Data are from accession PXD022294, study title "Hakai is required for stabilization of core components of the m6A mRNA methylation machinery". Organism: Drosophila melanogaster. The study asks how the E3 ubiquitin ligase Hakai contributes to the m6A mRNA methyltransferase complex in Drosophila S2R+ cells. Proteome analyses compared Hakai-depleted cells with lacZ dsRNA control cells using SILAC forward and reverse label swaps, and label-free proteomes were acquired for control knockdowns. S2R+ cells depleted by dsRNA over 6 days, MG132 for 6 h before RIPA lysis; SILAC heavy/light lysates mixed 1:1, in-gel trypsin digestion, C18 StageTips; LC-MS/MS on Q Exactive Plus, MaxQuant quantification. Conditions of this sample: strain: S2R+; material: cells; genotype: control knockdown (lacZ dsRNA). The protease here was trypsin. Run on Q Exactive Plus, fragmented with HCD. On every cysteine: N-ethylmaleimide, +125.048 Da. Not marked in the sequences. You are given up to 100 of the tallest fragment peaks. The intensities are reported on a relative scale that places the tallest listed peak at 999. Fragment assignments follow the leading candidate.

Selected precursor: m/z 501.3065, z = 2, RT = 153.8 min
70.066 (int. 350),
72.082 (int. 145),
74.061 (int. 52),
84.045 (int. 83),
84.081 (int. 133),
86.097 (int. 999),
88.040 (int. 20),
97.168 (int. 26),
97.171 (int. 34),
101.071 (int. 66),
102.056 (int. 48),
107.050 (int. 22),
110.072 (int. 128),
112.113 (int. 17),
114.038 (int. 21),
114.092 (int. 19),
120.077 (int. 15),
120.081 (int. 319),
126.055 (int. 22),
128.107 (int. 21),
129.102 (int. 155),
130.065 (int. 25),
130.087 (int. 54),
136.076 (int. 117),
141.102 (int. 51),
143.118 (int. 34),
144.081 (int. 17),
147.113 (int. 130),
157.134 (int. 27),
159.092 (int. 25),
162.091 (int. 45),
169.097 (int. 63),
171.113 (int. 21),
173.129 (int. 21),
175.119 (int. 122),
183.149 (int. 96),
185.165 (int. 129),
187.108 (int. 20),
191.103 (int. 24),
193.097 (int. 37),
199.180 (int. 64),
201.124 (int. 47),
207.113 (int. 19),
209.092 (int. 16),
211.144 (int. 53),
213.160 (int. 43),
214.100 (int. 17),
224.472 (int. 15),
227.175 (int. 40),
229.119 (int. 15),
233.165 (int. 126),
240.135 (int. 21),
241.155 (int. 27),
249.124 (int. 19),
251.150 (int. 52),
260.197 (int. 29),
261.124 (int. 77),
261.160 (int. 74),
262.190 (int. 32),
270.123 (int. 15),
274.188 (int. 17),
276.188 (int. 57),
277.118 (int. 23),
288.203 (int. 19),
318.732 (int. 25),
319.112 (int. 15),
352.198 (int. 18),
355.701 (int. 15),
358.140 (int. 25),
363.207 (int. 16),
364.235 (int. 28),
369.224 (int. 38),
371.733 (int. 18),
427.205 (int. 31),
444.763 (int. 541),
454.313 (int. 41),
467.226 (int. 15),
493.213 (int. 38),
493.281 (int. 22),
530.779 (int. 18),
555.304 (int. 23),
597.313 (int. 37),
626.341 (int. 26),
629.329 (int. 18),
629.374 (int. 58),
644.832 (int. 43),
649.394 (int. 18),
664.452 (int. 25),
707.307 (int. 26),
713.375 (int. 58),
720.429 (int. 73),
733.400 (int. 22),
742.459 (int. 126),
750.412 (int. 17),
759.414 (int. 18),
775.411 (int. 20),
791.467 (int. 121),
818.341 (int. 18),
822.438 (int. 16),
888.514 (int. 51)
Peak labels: 147.113 -> y1+ +K; 260.197 -> y2+ +L; 649.394 -> y5+ +EFL; 720.429 -> y6+ +A; 791.467 -> y7+ +A; 888.514 -> y8+ +P; 444.763 -> y8++; 211.144 -> b2+ +LP; 629.329 -> b6+; 129.102 -> y1-H2O+; 130.087 -> y1-NH3+; 183.149 -> a2+; 141.102 -> internal PA-CO; 169.097 -> internal PA; 199.180 -> internal LL-CO; 227.175 -> internal LL; 233.165 -> internal FL-CO; 240.135 -> internal PAA; 249.124 -> internal EF-CO; 261.160 -> internal FL; 277.118 -> internal EF; 70.066 -> imm P; 84.045 -> imm E-H2O; 84.081 -> imm K-NH3; 86.097 -> imm L/I; 102.056 -> imm E; 120.081 -> imm F
Candidate peptides:
1. LPAAEFLLK [99%]
PTMs: none; Monoisotopic mass: 1000.5957 Da; Bonds covered: 7 of 8; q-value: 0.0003; Protein match: LD36178p (gig, Q7K0T0); Residues whose order the peaks leave open: E5-F6